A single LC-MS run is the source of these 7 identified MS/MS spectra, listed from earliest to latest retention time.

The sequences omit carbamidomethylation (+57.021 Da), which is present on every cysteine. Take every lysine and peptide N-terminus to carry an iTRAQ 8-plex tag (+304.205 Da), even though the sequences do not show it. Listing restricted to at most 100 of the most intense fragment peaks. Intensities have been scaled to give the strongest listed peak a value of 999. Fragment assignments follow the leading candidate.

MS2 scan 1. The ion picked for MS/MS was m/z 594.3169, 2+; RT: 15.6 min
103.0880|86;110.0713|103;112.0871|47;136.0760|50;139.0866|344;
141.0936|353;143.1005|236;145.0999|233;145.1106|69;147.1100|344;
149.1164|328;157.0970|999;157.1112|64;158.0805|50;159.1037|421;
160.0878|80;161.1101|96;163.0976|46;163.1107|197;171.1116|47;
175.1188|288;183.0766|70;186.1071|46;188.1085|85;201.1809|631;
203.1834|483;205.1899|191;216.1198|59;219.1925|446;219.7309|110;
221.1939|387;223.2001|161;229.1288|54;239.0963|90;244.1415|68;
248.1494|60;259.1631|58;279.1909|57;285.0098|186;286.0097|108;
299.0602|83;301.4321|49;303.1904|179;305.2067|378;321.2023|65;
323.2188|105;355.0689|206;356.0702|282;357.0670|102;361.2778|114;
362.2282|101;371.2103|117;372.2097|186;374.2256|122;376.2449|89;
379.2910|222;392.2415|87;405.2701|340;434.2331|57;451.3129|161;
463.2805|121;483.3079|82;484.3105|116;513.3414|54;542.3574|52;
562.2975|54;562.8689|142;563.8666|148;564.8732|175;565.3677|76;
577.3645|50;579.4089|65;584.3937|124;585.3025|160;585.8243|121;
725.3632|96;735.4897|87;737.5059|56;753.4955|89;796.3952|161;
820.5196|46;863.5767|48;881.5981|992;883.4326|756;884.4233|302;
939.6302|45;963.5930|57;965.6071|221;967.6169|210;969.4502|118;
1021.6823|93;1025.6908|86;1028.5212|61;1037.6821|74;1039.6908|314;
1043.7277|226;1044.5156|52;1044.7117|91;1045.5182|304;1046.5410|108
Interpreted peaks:
175.1188: y1 +R
434.2331: y4 +STA
562.2975: y5 +Q
725.3632: y6 +Y
796.3952: y7 +A
392.2415: b1 +S
463.2805: b2 +A
229.1288: y2-NH3
112.0871: R-NH3 immonium
136.0760: Y immonium
Ranking: {"SAYQSTAR": "high"}
Molecular formula: C43[13C]7H82N15[15N]O17

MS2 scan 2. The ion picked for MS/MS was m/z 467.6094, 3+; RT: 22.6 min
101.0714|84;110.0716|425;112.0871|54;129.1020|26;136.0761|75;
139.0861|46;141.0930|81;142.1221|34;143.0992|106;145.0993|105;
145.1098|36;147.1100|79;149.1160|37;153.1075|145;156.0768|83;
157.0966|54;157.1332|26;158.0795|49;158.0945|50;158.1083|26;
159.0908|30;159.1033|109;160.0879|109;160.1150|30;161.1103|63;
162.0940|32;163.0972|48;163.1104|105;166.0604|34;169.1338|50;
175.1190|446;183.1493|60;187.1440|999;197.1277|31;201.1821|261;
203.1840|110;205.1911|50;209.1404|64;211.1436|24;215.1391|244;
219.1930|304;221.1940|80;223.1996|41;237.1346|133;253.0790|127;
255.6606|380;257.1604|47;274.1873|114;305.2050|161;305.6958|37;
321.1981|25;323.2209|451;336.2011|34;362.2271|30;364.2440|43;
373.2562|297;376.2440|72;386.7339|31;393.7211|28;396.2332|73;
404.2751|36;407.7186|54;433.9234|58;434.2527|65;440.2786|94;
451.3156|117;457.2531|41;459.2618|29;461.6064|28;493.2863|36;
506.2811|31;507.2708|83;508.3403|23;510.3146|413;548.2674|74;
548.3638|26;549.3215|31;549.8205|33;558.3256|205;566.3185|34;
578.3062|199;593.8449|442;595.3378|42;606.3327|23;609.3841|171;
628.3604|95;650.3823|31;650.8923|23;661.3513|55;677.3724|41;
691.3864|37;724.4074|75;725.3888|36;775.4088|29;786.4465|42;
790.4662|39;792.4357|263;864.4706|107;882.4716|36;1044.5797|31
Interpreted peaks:
175.1190: y1 +R
274.1873: y2 +V
373.2562: y3 +V
510.3146: y4 +H
255.6606: y4(2+)
609.3841: y5 +V
724.4074: y6 +D
882.4716: y8 +AS
792.4357: b5
158.0945: y1-NH3
257.1604: y2-NH3
493.2863: y4-NH3
864.4706: y8-H2O
461.6064: prec-H2O(3+)
336.2011: internal VHV
110.0716: H immonium
112.0871: R-NH3 immonium
Ranking: {"TLASDVHVVR": "very high"}
Molecular formula: C54[13C]7H105N18[15N]O18

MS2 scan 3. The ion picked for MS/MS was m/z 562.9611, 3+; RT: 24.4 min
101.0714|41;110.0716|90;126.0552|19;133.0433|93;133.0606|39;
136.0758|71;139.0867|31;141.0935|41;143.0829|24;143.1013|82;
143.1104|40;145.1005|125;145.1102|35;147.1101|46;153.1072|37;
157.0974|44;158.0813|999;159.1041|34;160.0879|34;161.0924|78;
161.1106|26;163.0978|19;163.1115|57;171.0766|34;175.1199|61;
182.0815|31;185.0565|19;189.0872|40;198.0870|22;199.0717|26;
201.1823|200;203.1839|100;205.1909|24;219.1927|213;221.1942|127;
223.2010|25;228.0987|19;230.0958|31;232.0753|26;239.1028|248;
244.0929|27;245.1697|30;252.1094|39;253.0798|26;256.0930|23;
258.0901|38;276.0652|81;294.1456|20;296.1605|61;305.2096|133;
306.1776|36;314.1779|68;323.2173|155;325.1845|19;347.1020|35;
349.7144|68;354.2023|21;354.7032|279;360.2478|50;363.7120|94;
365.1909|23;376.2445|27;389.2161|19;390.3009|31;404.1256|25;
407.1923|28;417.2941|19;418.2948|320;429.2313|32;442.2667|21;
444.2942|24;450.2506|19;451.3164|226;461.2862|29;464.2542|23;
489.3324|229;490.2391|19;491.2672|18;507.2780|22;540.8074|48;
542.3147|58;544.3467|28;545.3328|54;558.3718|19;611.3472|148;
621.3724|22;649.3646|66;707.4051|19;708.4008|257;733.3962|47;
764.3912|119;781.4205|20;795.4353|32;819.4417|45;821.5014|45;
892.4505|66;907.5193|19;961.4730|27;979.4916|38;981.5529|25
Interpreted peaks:
451.3164: y1 +K
611.3472: y2 +C
306.1776: y2(2+)
708.4008: y3 +P
354.7032: y3(2+)
795.4353: y4 +S
418.2948: b1 +L
489.3324: b2 +A
649.3646: b3 +C
764.3912: b4 +D
892.4505: b5 +Q
979.4916: b6 +S
389.2161: y4-H2O(2+)
961.4730: b6-H2O
390.3009: a1
621.3724: a3
347.1020: internal ACD
404.1256: internal CDQ
101.0714: Q immonium
133.0433: C(cam) immonium
305.2096: whole tag
Ranking: {"LACDQSPCK": "very high"}
Molecular formula: C56[13C]14H119N19[15N]2O22S2

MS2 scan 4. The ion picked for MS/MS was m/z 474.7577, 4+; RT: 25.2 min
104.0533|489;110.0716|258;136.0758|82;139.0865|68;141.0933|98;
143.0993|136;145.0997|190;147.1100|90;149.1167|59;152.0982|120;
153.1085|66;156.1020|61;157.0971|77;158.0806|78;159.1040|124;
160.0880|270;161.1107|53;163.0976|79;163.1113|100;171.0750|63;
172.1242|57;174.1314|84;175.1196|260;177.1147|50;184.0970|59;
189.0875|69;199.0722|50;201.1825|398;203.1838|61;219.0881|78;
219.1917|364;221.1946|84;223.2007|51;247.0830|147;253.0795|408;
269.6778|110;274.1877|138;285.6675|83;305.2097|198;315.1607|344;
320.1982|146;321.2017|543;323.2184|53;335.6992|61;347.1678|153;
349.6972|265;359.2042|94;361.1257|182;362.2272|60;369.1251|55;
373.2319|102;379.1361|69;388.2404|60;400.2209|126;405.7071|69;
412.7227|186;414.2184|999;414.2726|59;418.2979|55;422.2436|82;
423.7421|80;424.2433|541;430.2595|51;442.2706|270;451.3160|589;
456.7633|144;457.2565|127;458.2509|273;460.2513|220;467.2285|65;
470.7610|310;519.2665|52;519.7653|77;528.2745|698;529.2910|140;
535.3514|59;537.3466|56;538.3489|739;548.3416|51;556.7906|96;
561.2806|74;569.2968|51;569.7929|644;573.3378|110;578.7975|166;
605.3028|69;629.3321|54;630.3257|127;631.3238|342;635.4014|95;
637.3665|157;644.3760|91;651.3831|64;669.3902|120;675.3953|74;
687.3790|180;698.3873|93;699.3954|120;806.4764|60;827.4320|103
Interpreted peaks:
451.3160: y1 +K
538.3489: y2 +S
269.6778: y2(2+)
669.3902: y3 +M
442.2706: b1 +H
285.6675: b2(2+) +Q
698.3873: b3 +Q
349.6972: b3(2+)
827.4320: b4 +E
414.2184: b4(2+)
470.7610: b5(2+) +I
528.2745: b6(2+) +D
578.7975: b7(2+) +T
651.3831: y3-H2O
412.7227: y5-NH3(2+)
405.7071: b4-NH3(2+)
519.2665: b6-H2O(2+)
519.7653: b6-NH3(2+)
569.7929: b7-H2O(2+)
414.2726: a1
104.0533: M immonium
110.0716: H immonium
305.2097: whole tag
Ranking: {"HQQEIDTAMSK": "very high"}
Molecular formula: C66[13C]14H134N22[15N]2O26S

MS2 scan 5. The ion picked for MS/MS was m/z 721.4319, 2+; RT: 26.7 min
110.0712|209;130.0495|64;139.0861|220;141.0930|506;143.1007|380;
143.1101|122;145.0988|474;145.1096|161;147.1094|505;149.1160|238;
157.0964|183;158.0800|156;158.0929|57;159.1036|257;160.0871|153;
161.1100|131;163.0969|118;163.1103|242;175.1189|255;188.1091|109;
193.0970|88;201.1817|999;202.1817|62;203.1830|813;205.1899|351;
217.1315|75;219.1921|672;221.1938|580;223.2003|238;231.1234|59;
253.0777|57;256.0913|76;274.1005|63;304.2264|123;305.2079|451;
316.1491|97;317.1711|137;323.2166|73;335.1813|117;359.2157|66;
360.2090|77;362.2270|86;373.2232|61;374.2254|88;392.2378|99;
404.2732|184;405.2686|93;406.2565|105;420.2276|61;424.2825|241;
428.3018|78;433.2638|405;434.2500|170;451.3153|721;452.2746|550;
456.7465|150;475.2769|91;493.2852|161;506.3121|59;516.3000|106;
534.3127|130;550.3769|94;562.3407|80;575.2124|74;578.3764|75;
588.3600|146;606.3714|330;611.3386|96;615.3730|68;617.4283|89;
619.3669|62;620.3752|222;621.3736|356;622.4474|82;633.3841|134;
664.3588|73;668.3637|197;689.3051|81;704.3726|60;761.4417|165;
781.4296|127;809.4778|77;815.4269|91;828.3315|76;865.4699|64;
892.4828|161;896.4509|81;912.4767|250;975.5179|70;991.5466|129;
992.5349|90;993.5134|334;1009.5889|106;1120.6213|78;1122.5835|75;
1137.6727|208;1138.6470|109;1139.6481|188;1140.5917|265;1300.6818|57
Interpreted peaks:
451.3153: y1 +K
550.3769: y2 +V
809.4778: y4 +QM
1009.5889: y6 +TV
433.2638: b1 +Q
534.3127: b2 +T
633.3841: b3 +V
761.4417: b4 +Q
892.4828: b5 +M
991.5466: b6 +V
516.3000: b2-H2O
615.3730: b3-H2O
405.2686: a1
506.3121: a2
305.2079: whole tag
Ranking: {"QTVQMVK": "high"}
Molecular formula: C49[13C]14H112N16[15N]2O17S

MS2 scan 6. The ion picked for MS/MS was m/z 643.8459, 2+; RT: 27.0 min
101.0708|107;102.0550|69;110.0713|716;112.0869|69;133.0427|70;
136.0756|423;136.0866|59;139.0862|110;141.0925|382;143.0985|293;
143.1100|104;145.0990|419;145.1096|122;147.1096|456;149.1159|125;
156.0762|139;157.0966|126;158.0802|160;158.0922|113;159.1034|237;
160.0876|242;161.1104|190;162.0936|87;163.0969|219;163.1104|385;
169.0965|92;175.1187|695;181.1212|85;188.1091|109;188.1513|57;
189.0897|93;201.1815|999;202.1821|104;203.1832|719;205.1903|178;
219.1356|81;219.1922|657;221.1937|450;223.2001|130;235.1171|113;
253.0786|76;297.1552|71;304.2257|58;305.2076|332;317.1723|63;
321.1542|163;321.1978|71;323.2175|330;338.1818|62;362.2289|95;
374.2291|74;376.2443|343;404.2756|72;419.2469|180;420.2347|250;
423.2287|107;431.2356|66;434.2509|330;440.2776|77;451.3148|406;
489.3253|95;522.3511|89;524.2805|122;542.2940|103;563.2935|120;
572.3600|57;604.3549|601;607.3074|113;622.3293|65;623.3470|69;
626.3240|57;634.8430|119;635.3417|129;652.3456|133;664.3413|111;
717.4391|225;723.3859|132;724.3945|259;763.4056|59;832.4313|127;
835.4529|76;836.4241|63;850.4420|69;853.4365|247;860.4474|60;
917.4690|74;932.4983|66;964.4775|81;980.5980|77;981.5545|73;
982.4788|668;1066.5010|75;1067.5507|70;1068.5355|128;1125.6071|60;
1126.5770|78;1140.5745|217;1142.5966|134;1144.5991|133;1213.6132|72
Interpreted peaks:
175.1187: y1 +R
338.1818: y2 +Y
524.2805: y4 +SV
623.3470: y5 +V
724.3945: y6 +T
853.4365: y7 +E
434.2509: b1 +E
563.2935: b2 +E
664.3413: b3 +T
763.4056: b4 +V
850.4420: b5 +S
158.0922: y1-NH3
321.1542: y2-NH3
832.4313: b5-H2O
634.8430: prec-H2O(2+)
102.0550: E immonium
112.0869: R-NH3 immonium
136.0756: Y immonium
635.3417: prec-H2O(2+) isotope
Ranking: {"EETVSVYR": "very high"}
Molecular formula: C49[13C]7H91N14[15N]O19

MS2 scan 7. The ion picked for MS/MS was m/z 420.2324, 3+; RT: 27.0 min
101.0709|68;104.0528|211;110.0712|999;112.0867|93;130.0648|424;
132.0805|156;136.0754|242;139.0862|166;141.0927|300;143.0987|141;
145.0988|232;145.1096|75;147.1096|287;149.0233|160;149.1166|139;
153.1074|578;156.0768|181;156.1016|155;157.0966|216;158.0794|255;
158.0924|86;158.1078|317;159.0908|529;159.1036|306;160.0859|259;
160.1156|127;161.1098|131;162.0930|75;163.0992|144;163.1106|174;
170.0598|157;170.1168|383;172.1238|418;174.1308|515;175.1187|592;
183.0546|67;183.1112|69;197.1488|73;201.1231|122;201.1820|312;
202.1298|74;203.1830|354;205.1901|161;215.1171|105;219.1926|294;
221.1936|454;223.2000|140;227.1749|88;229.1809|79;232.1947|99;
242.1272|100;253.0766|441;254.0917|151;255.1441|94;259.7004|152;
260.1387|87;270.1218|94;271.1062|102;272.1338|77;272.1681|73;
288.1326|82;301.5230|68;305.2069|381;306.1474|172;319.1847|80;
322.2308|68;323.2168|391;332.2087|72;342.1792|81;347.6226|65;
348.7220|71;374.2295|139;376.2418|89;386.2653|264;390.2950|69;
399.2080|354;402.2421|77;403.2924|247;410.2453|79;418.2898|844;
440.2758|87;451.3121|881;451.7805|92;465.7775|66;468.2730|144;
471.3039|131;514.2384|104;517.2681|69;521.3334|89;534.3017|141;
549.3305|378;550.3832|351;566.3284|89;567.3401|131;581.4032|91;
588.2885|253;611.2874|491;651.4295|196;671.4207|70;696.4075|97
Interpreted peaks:
175.1187: y1 +R
399.2080: y3 +HS
514.2384: y4 +D
611.2874: y5 +P
306.1474: y5(2+)
418.2898: b1 +L
549.3305: b2 +M
158.0924: y1-NH3
390.2950: a1
521.3334: a2
104.0528: M immonium
110.0712: H immonium
112.0867: R-NH3 immonium
Ranking: {"LMVPDHSR": "very high"}
Molecular formula: C47[13C]7H91N16[15N]O15S

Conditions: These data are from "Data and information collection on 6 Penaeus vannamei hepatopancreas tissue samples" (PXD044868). The sample is from Penaeus vannamei. The sample: material: hepatopancreas; treatment: white spot syndrome virus infection; time: 12 h post infection. Protease used: trypsin. The instrument used was Q Exactive HF.